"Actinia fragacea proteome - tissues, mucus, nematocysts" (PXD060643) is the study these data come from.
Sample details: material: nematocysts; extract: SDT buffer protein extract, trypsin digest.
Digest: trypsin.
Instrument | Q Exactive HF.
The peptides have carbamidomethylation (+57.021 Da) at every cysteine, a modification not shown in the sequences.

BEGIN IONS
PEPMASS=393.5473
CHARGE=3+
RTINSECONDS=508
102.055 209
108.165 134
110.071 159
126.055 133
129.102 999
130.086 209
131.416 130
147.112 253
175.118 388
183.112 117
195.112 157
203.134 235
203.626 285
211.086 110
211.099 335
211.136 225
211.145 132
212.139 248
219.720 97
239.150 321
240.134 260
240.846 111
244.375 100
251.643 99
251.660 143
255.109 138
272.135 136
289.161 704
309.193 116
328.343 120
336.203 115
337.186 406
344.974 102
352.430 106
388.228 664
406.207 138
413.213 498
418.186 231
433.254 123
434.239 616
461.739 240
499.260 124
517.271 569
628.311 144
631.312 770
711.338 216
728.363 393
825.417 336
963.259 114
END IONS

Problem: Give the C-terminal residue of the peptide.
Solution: Residue: arginine (R).

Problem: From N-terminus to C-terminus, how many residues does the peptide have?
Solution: Length: 10 residues.

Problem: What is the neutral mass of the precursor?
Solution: Neutral mass: 1177.620 Da; formula: (m/z − 1.00728) × 3.

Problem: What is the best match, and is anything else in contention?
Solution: QKPPPNEVNR (99%)

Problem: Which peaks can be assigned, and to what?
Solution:
| m/z | ion |
|---|---|
| 175.118 | y1 |
| 289.161 | y2 |
| 388.228 | y3 |
| 517.271 | y4 |
| 631.312 | y5 |
| 728.363 | y6 |
| 825.417 | y7 |
| 413.213 | y7++ |
| 461.739 | y8++ |
| 272.135 | y2-NH3 |
| 499.260 | y4-H2O |
| 711.338 | y6-NH3 |
| 239.150 | b2-H2O |
| 240.134 | b2-NH3 |
| 336.203 | b3-H2O |
| 337.186 | b3-NH3 |
| 433.254 | b4-H2O |
| 434.239 | b4-NH3 |
| 195.112 | internal PP |
| 406.207 | internal PPPN |
| 102.055 | immonium E |

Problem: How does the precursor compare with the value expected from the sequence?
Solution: The computed m/z is 393.5474; the error is therefore -0.3 ppm.

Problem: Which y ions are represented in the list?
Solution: y1, y2, y3, y4, y5, y6, y7 and y8.

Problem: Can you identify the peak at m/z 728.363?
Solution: The ion at m/z 728.363 is y6, corresponding to the last 6 residues (PNEVNR), charge 1+.

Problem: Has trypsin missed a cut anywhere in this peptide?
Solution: None were missed.